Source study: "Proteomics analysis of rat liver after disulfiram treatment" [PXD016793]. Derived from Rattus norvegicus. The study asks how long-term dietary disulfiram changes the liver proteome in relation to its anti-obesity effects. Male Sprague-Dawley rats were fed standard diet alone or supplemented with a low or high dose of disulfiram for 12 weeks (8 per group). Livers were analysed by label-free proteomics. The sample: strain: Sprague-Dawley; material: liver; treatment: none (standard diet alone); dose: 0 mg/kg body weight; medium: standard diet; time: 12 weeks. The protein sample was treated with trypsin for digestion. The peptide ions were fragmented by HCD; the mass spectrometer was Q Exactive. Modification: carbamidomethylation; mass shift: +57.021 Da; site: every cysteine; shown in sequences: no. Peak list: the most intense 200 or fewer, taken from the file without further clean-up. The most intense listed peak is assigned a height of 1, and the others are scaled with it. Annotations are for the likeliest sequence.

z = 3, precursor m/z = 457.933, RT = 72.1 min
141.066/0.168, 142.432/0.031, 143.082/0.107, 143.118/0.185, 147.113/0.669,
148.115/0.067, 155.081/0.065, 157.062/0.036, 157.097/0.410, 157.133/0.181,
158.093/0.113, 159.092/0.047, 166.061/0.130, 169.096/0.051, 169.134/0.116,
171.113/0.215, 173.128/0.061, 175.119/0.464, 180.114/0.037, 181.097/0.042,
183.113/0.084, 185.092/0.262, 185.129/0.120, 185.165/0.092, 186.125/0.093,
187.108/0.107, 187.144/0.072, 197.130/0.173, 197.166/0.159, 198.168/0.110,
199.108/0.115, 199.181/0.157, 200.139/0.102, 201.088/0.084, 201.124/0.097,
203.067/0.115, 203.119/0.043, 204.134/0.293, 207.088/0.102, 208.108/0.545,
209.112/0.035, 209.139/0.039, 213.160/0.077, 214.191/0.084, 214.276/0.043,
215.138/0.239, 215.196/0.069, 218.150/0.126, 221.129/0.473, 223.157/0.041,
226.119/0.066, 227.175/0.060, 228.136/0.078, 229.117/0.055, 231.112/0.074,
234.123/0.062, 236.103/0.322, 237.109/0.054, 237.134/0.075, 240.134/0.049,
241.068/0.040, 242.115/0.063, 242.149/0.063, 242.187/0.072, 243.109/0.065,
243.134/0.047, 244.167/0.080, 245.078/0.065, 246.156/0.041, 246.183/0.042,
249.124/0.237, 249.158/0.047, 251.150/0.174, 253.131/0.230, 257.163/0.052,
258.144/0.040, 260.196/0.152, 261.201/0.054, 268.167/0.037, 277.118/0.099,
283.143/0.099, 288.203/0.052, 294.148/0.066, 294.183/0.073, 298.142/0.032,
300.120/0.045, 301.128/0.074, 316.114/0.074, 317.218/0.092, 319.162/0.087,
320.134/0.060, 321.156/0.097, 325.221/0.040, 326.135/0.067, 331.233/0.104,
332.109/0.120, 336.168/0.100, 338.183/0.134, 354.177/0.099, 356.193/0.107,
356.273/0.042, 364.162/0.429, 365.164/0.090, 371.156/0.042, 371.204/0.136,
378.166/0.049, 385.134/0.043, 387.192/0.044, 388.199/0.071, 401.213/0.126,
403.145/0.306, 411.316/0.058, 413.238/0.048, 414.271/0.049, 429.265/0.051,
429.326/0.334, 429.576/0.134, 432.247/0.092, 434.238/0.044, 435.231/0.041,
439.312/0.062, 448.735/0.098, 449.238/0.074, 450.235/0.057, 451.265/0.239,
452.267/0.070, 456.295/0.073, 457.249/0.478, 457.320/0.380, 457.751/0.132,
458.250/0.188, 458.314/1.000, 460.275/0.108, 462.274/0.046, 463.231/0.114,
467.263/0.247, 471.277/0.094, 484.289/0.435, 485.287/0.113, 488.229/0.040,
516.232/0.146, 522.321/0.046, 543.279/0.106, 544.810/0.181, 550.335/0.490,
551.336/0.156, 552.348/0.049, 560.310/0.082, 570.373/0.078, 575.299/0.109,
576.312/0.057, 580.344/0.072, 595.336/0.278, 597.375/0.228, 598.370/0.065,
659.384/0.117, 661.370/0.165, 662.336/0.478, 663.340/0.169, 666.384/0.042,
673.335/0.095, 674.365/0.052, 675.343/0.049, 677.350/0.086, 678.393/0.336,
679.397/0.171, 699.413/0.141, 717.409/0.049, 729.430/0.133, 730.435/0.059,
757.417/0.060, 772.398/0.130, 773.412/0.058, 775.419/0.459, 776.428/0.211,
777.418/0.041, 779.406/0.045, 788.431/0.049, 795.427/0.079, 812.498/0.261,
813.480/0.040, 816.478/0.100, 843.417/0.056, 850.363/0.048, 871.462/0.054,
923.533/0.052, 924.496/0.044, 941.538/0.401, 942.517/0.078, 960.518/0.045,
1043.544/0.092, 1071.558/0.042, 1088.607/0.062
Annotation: 147.11 y1 +K, 260.20 y2 +I, 331.23 y3 +A, 460.28 y4 +E, 575.30 y5 +D, 662.34 y6 +S, 775.42 y7 +L, 257.16 b2 +KQ, 371.20 b3 +N, 484.29 b4 +L, 597.38 b5 +I, 242.19 y2-H2O, 757.42 y7-H2O, 871.46 y8-NH3, 240.13 b2-NH3, 354.18 b3-NH3, 467.26 b4-NH3, 580.34 b5-NH3, 456.30 a4, 148.12 y1 13C, 261.20 y2 13C, 485.29 b4 13C, 663.34 y6 13C, 776.43 y7 13C
Best match: KQNLILSDEAIK
Est. probability: 99%
Mods: none | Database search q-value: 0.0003 | Precursor neutral mass: 1370.777 Da
Probably mixed in: SPTFELERPVAK, 3+, precursor 458.59. Ions: 185.09 b2, 218.15 y2, 317.22 y3, 414.27 y4, 570.37 y5, 699.41 y6, 812.50 y7, 941.54 y8, 1088.61 y9